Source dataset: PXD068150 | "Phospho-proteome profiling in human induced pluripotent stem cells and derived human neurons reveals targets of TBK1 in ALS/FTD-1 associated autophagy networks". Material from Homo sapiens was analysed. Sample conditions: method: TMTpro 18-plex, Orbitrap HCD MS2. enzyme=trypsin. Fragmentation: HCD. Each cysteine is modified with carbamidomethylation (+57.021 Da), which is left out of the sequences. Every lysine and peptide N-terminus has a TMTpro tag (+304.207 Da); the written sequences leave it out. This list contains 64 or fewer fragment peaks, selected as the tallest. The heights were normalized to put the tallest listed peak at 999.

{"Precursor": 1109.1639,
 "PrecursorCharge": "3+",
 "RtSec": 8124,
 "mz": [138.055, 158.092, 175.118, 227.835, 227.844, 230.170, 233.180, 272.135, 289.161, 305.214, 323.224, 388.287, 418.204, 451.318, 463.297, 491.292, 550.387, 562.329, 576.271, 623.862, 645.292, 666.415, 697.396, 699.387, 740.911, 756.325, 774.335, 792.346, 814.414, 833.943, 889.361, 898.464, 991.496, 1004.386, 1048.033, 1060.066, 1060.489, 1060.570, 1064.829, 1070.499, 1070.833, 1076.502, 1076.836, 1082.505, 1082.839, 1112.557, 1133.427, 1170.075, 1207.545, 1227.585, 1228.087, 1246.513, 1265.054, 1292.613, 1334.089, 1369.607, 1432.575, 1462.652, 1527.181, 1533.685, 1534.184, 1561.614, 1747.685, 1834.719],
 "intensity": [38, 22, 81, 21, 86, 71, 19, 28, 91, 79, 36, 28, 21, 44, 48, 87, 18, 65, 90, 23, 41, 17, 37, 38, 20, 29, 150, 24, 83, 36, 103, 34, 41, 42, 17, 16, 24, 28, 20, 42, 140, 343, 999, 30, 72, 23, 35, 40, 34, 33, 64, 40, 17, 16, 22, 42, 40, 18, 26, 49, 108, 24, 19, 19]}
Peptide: WAHDKFSGEEGEIEDDES(+79.97)GTENR, near certain, 98%
Mods: phosphorylation on S18; Precursor mass error: -0.2 ppm; Explained intensity: 74%; Bond coverage: 18 of 22; From protein: Thyroid hormone receptor-associated protein 3 (THRAP3, Q9Y2W1); Organism: Homo sapiens; Residues whose order the peaks leave open: G8-E9, G11-E12, E17-S18, G19-T20
Ions assigned: 158.092 [y1-NH3]; 175.118 [y1]; 272.135 [y2-NH3]; 289.161 [y2]; 305.214 [whole tag]; 418.204 [y3]; 463.297 [a1]; 491.292 [b1]; 562.329 [b2]; 576.271 [y5]; 623.862 [b5++]; 645.292 [y6-H3PO4]; 697.396 [b6++]; 699.387 [b3]; 740.911 [b7++]; 774.335 [y7-H3PO4]; 814.414 [b4]; 833.943 [b9++]; 889.361 [y8-H3PO4]; 898.464 [b10++]; 991.496 [b12++]; 1004.386 [y9-H3PO4]; 1048.033 [b13++]; 1076.502 [parent-H3PO4+++]; 1076.836 [parent-H3PO4+++ isotope]; 1112.557 [b14++]; 1133.427 [y10-H3PO4]; 1170.075 [b15++]; 1207.545 [y19-H3PO4++]; 1227.585 [b16++]; 1228.087 [b16++ isotope]; 1246.513 [y11-H3PO4]; 1265.054 [y20-H3PO4++]; 1432.575 [y13-H3PO4]; 1527.181 [b22-H3PO4++]; 1561.614 [y14-H3PO4]; 1747.685 [y16-H3PO4]; 1834.719 [y17-H3PO4]